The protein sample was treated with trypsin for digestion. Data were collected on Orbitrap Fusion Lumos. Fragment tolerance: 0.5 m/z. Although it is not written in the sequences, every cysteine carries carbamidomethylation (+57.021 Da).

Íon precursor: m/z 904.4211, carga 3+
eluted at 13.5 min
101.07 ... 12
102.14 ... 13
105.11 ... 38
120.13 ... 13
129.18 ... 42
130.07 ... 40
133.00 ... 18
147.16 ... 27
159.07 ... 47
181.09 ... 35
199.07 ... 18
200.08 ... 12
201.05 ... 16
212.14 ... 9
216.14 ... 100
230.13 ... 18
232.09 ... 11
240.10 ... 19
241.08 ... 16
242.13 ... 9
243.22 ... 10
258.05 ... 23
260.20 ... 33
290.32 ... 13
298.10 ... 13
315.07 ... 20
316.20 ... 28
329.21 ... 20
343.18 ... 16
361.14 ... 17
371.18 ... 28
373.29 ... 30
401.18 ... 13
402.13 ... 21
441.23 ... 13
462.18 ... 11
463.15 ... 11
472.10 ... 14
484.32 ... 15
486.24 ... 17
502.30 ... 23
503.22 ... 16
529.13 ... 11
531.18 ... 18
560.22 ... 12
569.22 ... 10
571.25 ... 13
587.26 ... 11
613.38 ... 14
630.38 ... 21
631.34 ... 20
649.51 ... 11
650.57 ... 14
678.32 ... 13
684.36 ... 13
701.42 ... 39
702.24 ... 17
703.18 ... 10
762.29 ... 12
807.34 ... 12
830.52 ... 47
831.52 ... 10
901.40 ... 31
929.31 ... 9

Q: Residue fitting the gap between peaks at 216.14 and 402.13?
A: With a residue mass of 186.08, tryptophan (W) matches the gap of 185.99.

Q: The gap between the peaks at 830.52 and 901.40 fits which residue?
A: That is a gap of 70.88, so it matches alanine (A) (residue mass 71.04).

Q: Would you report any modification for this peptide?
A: Nope.

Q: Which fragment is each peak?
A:
mz,ion
147.16,y1+ +K
260.20,y2+ +L
373.29,y3+ +L
502.30,y4+ +E
630.38,y5+ +Q
701.42,y6+ +A
830.52,y7+ +E
901.40,y8+ +A
216.14,b2+ +SQ
402.13,b3+ +W
531.18,b4+ +E
678.32,b5+ +F
807.34,b6+ +E
129.18,y1-H2O+
243.22,y2-NH3+
484.32,y4-H2O+
613.38,y5-NH3+
684.36,y6-NH3+
199.07,b2-NH3+
120.13,Imm-F
159.07,Imm-W
702.24,y6+ iso1

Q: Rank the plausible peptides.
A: SQWEFEKDELTQECAEAQELLK
ID confidence: 99%

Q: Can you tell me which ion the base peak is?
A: m/z 216.14 is identified as b2+, representing the first 2 residues (SQ), charge 1+.

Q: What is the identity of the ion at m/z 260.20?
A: m/z 260.20 corresponds to y2+, i.e. the last 2 residues (LK), charge 1+.